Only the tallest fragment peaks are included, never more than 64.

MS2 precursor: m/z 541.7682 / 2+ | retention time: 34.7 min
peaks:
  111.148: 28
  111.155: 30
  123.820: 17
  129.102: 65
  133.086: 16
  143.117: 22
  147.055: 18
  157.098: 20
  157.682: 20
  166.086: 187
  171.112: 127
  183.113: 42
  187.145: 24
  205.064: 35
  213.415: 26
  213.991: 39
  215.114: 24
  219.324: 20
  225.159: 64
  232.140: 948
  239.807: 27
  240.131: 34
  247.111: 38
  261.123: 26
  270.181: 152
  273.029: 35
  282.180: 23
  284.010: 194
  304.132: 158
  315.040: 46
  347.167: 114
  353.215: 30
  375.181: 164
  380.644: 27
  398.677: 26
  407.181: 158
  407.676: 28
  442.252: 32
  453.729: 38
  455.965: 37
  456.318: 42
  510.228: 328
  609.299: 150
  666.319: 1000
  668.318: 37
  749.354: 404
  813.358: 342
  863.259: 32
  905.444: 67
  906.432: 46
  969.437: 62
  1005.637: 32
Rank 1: LGVM[+15.9949]GVYDGR
Certainty: 99%
Other contenders: none
PTMs: oxidation on M4
Monoisotopic mass: 1081.5226 Da
Precursor mass error: -0.7 ppm
Explained intensity: 77%
Bonds covered: 8 of 9
Annotation:
- GV-28 internal, 129.102
- a2, 143.117
- GV internal, 157.098
- b2, 171.112
- M[+15.9949]G internal, 205.064
- y2-17, 215.114
- y2, 232.140
- VM[+15.9949] internal, 247.111
- b3, 270.181
- GVM[+15.9949] internal, 304.132
- y3, 347.167
- b4-64, 353.215
- y7-64^2, 375.181
- y7^2, 407.181
- y4, 510.228
- y5, 609.299
- y6, 666.319
- y7-64, 749.354
- y7, 813.358
- y9-64, 905.444
- y9, 969.437

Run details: The analysed material came from Homo sapiens. Fragmented using HCD.